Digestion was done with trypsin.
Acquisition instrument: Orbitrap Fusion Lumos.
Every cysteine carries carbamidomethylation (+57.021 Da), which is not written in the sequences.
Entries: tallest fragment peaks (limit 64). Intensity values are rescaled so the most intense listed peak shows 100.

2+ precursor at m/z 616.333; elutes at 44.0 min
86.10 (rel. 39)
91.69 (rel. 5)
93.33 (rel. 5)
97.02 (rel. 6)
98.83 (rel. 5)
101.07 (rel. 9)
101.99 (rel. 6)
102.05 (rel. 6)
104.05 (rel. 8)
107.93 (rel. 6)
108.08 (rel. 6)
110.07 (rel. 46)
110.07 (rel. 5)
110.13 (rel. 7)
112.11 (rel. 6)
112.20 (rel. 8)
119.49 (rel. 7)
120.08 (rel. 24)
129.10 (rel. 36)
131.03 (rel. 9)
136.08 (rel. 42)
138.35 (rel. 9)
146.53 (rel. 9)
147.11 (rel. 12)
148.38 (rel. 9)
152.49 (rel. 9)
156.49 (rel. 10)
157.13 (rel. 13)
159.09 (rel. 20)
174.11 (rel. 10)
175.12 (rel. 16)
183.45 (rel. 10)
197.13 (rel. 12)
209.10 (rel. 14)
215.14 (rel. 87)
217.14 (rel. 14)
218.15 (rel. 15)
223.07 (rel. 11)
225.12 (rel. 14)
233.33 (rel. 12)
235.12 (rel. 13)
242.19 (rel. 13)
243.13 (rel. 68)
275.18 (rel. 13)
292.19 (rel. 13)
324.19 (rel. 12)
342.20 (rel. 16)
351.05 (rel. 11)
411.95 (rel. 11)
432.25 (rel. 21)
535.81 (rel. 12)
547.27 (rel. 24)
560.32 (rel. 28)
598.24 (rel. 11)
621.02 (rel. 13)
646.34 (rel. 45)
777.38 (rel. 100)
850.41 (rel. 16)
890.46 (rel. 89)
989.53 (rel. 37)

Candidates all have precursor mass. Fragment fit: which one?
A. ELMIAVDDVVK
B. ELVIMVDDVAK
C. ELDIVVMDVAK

Result: B, ELVIMVDDVAK. The number of matched b and y ions is 3 for A, 10 for B and 5 for C.

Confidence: near certain, 99%
Annotated peaks: imm(L/I) = 86.10, imm(M) = 104.05, y1-H2O = 129.10, y1 = 147.11, a2 = 215.14, y2 = 218.15, b2-H2O = 225.12, b2 = 243.13, b3-H2O = 324.19, b3 = 342.20, y4 = 432.25, y5 = 547.27, y6 = 646.34, y7 = 777.38, y8 = 890.46, y9 = 989.53